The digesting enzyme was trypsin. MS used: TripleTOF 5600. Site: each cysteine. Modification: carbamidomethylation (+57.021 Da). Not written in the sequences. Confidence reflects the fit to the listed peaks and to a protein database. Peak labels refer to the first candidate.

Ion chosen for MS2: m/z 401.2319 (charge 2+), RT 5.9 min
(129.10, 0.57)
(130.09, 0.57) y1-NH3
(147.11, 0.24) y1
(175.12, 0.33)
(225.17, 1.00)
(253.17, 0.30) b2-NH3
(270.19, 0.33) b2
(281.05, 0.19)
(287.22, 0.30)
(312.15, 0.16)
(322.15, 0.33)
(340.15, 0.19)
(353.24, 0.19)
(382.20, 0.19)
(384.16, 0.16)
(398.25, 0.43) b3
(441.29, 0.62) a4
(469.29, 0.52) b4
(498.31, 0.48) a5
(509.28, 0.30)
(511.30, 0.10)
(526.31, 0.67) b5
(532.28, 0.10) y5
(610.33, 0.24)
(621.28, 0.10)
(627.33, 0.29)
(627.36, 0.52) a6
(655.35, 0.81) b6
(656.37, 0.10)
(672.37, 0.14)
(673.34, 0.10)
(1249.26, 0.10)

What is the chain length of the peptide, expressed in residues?
7 residues.

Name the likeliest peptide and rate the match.
RIQAGEK, 99%

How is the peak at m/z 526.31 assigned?
m/z 526.31 is b5: the first 5 residues (RIQAG), charge 1+.